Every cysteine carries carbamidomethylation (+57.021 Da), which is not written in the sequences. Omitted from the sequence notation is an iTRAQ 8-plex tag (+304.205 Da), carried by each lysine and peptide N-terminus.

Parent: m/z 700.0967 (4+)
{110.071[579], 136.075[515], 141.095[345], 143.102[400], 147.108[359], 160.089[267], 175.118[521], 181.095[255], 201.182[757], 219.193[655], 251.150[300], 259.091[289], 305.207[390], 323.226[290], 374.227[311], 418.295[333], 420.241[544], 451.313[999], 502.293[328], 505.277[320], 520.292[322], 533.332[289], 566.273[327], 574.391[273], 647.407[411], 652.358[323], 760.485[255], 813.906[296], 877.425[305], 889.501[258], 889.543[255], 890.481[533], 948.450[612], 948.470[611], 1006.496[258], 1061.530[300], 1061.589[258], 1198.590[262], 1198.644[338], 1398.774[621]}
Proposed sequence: SQSSNDTFPTVMHIAAAMEVNSR
Confidence in the match: 90%
Matched intensity: 24%
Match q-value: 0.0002
Order not fixed by the main ion series: S1-Q2, S3-F8, P9-M12, A16-S22
Fragment annotation:
{110.071[579] imm(H), 136.075[515] ?, 141.095[345] ?, 143.102[400] ?, 147.108[359] ?, 160.089[267] ?, 175.118[521] y1+, 181.095[255] ?, 201.182[757] ?, 219.193[655] ?, 251.150[300] ?, 259.091[289] ?, 305.207[390] ?, 323.226[290] ?, 374.227[311] ?, 418.295[333] ?, 420.241[544] ?, 451.313[999] ?, 502.293[328] b2-H2O+, 505.277[320] ?, 520.292[322] b2+, 533.332[289] ?, 566.273[327] internal-PTVMH, 574.391[273] ?, 647.407[411] ?, 652.358[323] ?, 760.485[255] ?, 813.906[296] y15++, 877.425[305] y8+, 889.501[258] ?, 889.543[255] ?, 890.481[533] ?, 948.450[612] y9+, 948.470[611] ?, 1006.496[258] ?, 1061.530[300] y10+, 1061.589[258] ?, 1198.590[262] y11+, 1198.644[338] ?, 1398.774[621] ?}

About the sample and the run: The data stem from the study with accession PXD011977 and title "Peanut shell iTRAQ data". Species sampled: Arachis hypogaea. Proteins were subjected to digestion with trypsin. Data acquired on TripleTOF 5600.